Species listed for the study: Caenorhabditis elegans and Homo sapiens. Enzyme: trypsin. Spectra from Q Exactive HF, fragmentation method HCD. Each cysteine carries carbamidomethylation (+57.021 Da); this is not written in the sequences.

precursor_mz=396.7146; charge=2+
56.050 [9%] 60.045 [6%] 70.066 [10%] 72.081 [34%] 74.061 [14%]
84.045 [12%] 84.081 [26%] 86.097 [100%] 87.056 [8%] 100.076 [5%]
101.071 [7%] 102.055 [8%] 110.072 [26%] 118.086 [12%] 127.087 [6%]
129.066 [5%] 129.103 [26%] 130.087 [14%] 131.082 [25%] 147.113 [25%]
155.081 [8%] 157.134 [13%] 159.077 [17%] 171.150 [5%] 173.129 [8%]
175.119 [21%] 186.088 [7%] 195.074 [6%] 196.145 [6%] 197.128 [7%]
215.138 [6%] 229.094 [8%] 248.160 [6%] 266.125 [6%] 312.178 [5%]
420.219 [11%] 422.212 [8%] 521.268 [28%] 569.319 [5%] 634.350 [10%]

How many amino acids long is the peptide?
Number of residues: 8.

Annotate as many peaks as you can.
[(175.119, "y1+"), (420.219, "y4+"), (521.268, "y5+"), (634.350, "y6+"), (159.077, "b2+"), (60.045, "a1+"), (131.082, "a2+"), (74.061, "immonium T"), (86.097, "immonium L/I")]

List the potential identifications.
SAITSSAR
Conf.: 98%
Other contenders: none

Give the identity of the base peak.
The annotation at m/z 86.097 is immonium L/I, which stands for the immonium ion of leucine or isoleucine.